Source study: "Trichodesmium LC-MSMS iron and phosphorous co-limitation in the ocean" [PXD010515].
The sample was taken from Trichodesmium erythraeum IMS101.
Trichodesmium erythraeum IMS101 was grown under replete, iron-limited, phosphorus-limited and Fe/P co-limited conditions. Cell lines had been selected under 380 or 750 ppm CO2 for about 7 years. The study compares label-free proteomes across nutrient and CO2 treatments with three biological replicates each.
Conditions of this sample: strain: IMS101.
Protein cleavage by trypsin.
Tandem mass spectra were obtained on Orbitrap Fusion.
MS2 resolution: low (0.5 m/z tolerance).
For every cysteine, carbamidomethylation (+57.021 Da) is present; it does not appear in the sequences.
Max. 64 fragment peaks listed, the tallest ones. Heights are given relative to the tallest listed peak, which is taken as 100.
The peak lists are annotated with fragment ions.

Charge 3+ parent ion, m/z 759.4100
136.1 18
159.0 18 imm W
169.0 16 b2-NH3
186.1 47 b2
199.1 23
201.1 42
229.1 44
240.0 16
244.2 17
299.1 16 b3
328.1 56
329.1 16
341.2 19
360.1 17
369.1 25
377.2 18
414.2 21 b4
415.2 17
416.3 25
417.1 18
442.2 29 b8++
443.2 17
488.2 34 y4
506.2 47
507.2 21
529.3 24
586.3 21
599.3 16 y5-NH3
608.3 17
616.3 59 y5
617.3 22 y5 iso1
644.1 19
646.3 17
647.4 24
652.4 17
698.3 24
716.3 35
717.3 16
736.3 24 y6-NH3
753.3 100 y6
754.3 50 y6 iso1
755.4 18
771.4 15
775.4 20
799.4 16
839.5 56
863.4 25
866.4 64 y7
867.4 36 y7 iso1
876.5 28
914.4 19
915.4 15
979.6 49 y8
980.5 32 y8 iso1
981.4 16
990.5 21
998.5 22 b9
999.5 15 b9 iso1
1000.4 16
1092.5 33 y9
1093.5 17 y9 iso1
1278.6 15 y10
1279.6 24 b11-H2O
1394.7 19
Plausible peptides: {"ANIDIDKLDWLLLHQANQR": "very high, 99%"}
Formula: C101H162N30O30
Precursor error: +0.4 ppm
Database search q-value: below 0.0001
Species: Trichodesmium erythraeum
Precursor neutral mass: 2275.208 Da
Order taken from the database: A1-N2, I5-L8, A16-R19